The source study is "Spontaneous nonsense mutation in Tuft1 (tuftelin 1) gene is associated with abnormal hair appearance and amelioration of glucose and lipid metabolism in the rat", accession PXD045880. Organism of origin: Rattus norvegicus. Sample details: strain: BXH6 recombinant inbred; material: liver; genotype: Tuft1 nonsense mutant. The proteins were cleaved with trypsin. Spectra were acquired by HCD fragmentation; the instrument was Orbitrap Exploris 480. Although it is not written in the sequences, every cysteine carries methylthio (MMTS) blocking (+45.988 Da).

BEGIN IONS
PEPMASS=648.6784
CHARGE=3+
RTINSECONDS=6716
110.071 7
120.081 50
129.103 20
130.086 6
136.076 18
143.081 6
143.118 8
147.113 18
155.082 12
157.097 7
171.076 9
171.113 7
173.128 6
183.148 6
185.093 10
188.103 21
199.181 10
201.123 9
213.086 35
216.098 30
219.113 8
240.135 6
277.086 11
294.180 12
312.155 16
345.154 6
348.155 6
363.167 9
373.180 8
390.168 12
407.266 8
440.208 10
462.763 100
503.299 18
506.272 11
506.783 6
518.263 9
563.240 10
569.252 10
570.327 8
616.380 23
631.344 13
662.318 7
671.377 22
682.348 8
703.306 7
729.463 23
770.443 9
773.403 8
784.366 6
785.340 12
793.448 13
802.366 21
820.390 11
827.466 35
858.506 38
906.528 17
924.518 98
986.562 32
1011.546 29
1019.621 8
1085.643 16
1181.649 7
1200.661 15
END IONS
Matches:
- NTFAEVTGLSPGVTYLFK | 99%
Theoretical neutral mass: 1943.0040 Da
Mass error: +4.8 ppm
Intensity explained: 63%
Cleavages seen: 15 of 17
Protein: Fibronectin (Fn1, P04937)
Location: 958-975
Measured neutral mass: 1943.013 Da
Labelled peaks: 462.763 is y8(2+) | 924.518 is y8 | 120.081 is F immonium | 827.466 is y7 | 216.098 is b2 | 1011.546 is y9 | 671.377 is y5 | 802.366 is b8-H2O | 188.103 is a2 | 129.103 is y1-H2O | 147.113 is y1 | 136.076 is Y immonium | 631.344 is PGVTYL internal | 155.082 is PG internal | 294.180 is y2 | 506.272 is y9(2+) | 820.390 is b8 | 563.240 is b5 | 185.093 is SP internal | 363.167 is b3 | 518.263 is PGVTY internal | 201.123 is VT internal | 770.443 is y6 | 570.327 is y4 | 143.118 is GL-CO internal | 219.113 is FA internal | 407.266 is y3 | 662.318 is b6 | 1181.649 is y11 | 171.113 is GL internal | 157.097 is GV internal | 130.086 is y1-NH3 | 173.128 is VT-CO internal | 348.155 is FAE internal | 345.154 is b3-H2O